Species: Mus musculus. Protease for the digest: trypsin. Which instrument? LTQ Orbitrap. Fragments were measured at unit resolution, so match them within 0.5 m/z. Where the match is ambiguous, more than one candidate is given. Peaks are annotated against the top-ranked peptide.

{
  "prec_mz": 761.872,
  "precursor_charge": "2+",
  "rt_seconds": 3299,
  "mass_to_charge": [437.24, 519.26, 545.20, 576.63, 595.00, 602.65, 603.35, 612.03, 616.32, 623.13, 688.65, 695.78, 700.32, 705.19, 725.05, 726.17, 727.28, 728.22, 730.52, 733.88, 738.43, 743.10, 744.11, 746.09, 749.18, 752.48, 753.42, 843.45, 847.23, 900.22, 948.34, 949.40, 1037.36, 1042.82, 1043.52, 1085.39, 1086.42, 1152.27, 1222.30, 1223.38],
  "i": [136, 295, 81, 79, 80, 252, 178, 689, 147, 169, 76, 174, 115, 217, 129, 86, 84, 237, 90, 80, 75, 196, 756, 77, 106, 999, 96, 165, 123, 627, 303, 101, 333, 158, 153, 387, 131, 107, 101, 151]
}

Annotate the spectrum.
519.26 -> y9^2+, 545.20 -> y4, 576.63 -> y10^2+, 595.00 -> a5, 612.03 -> y11^2+, 616.32 -> y5, 623.13 -> b5, 705.19 -> y12^2+, 744.11 -> y6, 752.48 -> parent-H2O^2+, 843.45 -> y7, 900.22 -> y8, 1037.36 -> y9, 1152.27 -> y10, 1223.38 -> y11

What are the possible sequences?
LWADHGVQAC[+57.0215]FGR[+6.0201] (prob. 0.99)